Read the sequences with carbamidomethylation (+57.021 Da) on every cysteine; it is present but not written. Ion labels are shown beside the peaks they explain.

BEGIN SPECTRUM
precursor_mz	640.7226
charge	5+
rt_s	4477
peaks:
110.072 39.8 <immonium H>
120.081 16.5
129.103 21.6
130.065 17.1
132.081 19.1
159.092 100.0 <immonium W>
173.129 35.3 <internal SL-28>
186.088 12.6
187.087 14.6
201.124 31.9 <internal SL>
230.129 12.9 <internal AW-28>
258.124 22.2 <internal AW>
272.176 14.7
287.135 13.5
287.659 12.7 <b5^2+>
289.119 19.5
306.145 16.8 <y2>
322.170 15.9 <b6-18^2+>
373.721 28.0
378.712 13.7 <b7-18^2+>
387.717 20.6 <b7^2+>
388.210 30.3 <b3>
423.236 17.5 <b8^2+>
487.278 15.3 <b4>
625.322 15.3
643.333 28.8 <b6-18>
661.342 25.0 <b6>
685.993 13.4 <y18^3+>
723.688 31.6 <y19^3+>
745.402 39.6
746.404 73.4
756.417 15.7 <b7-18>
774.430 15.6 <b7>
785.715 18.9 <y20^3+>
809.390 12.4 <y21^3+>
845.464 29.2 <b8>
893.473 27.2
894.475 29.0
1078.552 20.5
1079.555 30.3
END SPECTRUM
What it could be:
  LHHVSSLAWLDEHTLVTTSHDASVKEWT (90%)
Error: +1.0 ppm
Matched intensity: 58%
From protein: WD repeat-containing protein 1 (WDR1, O75083)
Residues: 576-603
Organism: Homo sapiens

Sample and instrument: The sample was prepared from Homo sapiens. Sample conditions: material: bladder tissue; method: LC-MS/MS, Q Exactive HF. Fragmentation mode: HCD.